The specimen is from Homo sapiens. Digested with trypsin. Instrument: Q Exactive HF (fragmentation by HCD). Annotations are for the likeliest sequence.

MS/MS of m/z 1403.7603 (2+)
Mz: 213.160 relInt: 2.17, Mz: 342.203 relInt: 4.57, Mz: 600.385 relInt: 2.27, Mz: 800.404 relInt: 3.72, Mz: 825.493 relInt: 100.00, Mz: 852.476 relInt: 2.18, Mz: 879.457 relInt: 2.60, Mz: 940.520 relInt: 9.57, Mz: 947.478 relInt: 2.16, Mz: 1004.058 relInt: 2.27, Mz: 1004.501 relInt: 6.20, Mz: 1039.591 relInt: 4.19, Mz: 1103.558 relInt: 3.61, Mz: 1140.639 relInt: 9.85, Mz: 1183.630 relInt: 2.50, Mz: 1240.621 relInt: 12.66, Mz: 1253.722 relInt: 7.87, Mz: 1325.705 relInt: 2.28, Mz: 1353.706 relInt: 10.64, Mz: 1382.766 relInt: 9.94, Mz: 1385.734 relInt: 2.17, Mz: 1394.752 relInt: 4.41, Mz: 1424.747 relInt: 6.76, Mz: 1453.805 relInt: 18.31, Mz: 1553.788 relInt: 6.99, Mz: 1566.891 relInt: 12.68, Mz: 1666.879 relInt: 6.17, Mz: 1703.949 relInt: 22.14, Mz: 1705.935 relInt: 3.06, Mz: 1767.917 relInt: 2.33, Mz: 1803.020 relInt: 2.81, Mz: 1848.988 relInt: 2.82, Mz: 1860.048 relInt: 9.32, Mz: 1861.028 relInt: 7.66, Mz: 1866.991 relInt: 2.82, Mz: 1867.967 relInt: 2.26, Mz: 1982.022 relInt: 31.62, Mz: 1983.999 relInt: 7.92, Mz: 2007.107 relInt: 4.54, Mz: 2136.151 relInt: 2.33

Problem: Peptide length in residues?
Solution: It contains 26 residues.

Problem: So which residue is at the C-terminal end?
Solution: Arginine (R)

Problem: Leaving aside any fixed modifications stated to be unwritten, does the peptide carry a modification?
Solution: No, none to report.

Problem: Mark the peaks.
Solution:
* 600.39 = y6
* 825.49 = y8 +PQ
* 940.52 = y9 +D
* 1039.59 = y10 +V
* 1140.64 = y11 +T
* 1253.72 = y12 +L
* 1382.77 = y13 +E
* 1453.81 = y14 +A
* 1566.89 = y15 +L
* 1703.95 = y16 +H
* 852.48 = y16²⁺
* 1803.02 = y17 +V
* 1860.05 = y18 +G
* 2007.11 = y19 +F
* 1004.06 = y19²⁺
* 2136.15 = y20 +E
* 1183.63 = y22²⁺ +TE
* 213.16 = b2 +VL
* 342.20 = b3 +E
* 800.40 = b7
* 947.48 = b8 +F
* 1004.50 = b9 +G
* 1103.56 = b10 +V
* 1240.62 = b11 +H
* 1353.71 = b12 +L
* 1424.75 = b13 +A
* 1553.79 = b14 +E
* 1666.88 = b15 +L
* 1767.92 = b16 +T
* 1866.99 = b17 +V
* 1982.02 = b18 +D
* 1848.99 = b17-H2O
* 1325.71 = a12
* 1394.75 = precursor-H2O²⁺

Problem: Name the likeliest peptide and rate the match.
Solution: {"VLEVTEEFGVHLAELTVDPQGALAIR": "high"}

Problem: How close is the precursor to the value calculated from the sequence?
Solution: The calculated m/z comes out at 1403.7529, for an error of +5.3 ppm.

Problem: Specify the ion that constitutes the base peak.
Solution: What appears at m/z 825.493 is y8, namely the last 8 residues (PQGALAIR), charge 1+.

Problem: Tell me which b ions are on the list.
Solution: b2, b3, b7, b8, b9, b10, b11, b12, b13, b14, b15, b16, b17 and b18.